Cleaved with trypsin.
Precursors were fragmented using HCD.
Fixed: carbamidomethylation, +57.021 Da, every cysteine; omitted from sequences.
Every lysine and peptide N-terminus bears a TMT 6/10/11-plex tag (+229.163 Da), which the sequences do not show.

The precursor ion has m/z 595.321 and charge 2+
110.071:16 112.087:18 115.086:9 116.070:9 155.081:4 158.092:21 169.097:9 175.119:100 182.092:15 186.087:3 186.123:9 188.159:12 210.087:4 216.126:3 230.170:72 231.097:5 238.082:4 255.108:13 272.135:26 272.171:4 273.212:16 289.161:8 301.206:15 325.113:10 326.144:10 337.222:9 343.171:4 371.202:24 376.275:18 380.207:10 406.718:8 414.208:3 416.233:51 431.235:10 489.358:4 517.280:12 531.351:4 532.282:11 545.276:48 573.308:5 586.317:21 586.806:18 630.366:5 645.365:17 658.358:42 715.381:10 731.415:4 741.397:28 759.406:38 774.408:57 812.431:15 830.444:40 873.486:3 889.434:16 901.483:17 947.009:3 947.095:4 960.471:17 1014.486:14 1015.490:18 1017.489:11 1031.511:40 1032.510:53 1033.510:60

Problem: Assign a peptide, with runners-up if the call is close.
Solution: ADELTAANR
Estimated probability: 99%

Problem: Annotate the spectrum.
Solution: 112.087 is imm. R-NH3, 158.092 is y_1-NH3, 175.119 is y_1, 186.087 is AN internal, 230.170 is intact tag, 272.135 is y_2-NH3, 273.212 is a_1, 289.161 is y_2, 301.206 is b_1, 343.171 is y_3-NH3, 414.208 is y_4-NH3, 416.233 is b_2, 431.235 is y_4, 517.280 is a_3, 532.282 is y_5, 545.276 is b_3, 586.317 is prec-H2O++, 586.806 is prec-NH3++, 630.366 is a_4, 645.365 is y_6, 658.358 is b_4, 731.415 is a_5, 741.397 is b_5-H2O, 759.406 is b_5, 774.408 is y_7, 812.431 is b_6-H2O, 830.444 is b_6, 873.486 is a_7, 889.434 is y_8, 901.483 is b_7

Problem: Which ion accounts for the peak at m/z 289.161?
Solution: m/z: 289.161 | Ion: y_2 | Description: the last 2 residues (NR), charge 1+

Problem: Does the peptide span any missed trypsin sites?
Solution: None were missed.

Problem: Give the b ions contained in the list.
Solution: b1, b2, b3, b4, b5, b6 and b7.

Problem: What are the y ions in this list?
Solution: y1, y2, y4, y5, y6, y7 and y8.